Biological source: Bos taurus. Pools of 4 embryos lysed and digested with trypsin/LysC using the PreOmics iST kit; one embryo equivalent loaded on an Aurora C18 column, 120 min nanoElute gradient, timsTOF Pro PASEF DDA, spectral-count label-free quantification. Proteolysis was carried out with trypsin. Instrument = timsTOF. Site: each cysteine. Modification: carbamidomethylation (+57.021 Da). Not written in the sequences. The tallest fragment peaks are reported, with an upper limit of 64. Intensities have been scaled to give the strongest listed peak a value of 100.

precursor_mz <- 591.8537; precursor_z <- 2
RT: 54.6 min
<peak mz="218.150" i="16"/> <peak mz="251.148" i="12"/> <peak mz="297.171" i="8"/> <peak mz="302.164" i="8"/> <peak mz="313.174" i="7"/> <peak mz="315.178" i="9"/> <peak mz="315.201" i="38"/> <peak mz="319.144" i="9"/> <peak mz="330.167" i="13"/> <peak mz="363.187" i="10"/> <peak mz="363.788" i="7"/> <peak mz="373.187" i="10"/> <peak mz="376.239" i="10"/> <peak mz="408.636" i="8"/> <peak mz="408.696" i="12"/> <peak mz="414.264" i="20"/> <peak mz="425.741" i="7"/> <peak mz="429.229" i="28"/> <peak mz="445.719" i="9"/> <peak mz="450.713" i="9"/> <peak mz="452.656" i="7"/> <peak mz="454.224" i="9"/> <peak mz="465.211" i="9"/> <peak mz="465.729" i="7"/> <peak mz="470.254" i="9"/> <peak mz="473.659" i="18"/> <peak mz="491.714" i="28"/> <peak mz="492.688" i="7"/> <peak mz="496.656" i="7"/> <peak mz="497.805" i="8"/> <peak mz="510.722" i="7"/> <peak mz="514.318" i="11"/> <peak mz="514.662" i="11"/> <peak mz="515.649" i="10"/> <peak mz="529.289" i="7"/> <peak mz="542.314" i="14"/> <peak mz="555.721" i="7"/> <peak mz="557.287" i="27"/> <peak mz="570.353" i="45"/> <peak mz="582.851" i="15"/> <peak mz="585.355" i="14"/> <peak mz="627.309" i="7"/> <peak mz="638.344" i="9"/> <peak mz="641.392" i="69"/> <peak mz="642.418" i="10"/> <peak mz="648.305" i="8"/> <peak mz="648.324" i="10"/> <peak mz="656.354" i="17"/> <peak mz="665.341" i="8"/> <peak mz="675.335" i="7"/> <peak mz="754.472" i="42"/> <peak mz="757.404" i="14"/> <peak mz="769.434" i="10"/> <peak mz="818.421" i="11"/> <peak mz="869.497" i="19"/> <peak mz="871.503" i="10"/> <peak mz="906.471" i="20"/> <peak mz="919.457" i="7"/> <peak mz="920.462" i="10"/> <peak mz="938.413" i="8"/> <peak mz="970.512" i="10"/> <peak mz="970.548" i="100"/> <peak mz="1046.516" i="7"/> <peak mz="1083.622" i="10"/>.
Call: VITDIAGVVPAK
Probability: 99%
Mods: none
Theoretical neutral mass: 1181.7020 Da
Precursor error: -7.7 ppm
Intensity explained: 46%
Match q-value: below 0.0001
Taxon: Bos taurus
Residues the ladder does not order: G7-V8, A11-K12
What each peak is: 218.150 is y2, 315.201 is y3, 414.264 is y4, 429.229 is b4, 514.318 is a5, 542.314 is b5, 570.353 is y6, 582.851 is parent-H2O^2, 641.392 is y7, 754.472 is y8, 769.434 is b8, 869.497 is y9, 970.548 is y10, 1083.622 is y11